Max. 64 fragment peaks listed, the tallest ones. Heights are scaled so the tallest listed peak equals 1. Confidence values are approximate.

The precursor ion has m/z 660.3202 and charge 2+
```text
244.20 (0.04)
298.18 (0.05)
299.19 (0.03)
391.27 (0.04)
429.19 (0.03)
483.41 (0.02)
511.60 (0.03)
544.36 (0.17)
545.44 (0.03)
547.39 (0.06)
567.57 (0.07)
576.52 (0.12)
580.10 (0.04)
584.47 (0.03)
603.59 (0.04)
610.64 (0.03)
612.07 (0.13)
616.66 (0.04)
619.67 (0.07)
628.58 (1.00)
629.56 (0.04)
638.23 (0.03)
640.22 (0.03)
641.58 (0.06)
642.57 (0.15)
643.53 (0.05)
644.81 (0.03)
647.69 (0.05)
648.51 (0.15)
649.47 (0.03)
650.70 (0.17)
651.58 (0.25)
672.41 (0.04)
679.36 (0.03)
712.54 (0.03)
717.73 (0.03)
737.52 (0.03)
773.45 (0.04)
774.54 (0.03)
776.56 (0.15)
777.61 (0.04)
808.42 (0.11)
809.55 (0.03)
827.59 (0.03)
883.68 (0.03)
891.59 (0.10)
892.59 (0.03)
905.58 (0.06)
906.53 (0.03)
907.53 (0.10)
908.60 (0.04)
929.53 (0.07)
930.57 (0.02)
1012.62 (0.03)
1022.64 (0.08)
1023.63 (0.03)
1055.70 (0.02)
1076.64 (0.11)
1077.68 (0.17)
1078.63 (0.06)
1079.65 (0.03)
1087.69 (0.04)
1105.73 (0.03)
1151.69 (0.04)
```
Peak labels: 244.20 (y2 +PK), 391.27 (y3 +M[Oxidation]), 547.39 (y5 +GV), 648.51 (y6 +T), 776.56 (y7 +K), 891.59 (y8 +D), 1022.64 (y9 +M), 1151.69 (y10 +E), 576.52 (y10²⁺), 612.07 (y11²⁺ +A), 298.18 (b3 +PAE), 544.36 (b5 +MD), 672.41 (b6 +K), 773.45 (b7 +T), 929.53 (b9 +GV), 1076.64 (b10 +M[Oxidation]), 651.58 (parent-H2O²⁺), 545.44 (b5 iso1), 649.47 (y6 iso1), 777.61 (y7 iso1), 892.59 (y8 iso1), 930.57 (b9 iso1), 1023.63 (y9 iso1)
Top hit: PAEMDKTGVM[Oxidation]PK
ID confidence: 99%
Could also be: -
Modified residues: oxidation on M10; Formula: C55H94N14O19S2; Theoretical neutral mass: 1318.6261 Da; Share of listed intensity explained: 38%; Bond coverage: 9 of 11; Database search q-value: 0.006; Protein's organism: Clostridioides difficile; Precursor neutral mass: 1318.626 Da; Termini: one end was not made by the enzyme; Order not shown by the fragments: G8-V9, P11-K12

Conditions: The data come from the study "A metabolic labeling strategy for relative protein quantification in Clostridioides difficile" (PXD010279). Source species: Clostridioides difficile 630. The study establishes 15N metabolic labeling for relative protein quantification in Clostridioides difficile 630Δerm. Cytosolic proteomes of cells grown in complex medium (BHI) and two minimal media (CDMM, CDCM), harvested in late exponential and early stationary phase in biological triplicates, were spiked with a 15N-labelled heavy standard and compared with label-free quantification (NSAF, LFQ). The sample: strain: 630Δerm; material: cells; extract: cytosolic protein fraction; medium: brain heart infusion (BHI) complex medium; time: late exponential phase; internal standard: 15N-labelled cells grown on 15N-CDCM. The digestion used trypsin. Instrument: LTQ Orbitrap Velos; fragmentation: CID. Fragment tolerance: 0.5 m/z.